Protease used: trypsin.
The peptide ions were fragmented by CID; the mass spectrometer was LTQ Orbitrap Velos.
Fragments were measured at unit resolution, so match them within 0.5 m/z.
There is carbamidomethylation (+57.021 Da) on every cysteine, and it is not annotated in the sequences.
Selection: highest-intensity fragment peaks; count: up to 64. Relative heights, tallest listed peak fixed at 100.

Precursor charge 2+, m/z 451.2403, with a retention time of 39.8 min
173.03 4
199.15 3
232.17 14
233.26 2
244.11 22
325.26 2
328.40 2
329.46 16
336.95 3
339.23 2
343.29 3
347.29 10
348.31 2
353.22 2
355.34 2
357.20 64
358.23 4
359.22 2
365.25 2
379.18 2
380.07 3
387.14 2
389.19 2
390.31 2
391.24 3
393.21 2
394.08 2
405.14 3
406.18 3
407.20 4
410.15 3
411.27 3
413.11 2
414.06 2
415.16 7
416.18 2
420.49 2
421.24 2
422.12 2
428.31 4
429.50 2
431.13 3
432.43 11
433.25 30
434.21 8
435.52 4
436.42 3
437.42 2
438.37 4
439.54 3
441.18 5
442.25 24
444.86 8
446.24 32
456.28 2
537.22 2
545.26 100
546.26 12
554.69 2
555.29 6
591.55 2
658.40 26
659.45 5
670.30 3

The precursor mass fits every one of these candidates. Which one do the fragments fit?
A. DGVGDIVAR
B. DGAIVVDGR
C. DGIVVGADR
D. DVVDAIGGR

B (DGAIVVDGR).

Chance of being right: 99%
Interpreted peaks:
y5	545.26
b4	357.20
y4	446.24
y6	658.40
p-H2O^2	442.25
b3	244.11
y2	232.17
y5 iso1	546.26
y3	347.29
b6	555.29
y6 iso1	659.45
b4 iso1	358.23
b2	173.03
b7	670.30
b5	456.28
b4-H2O	339.23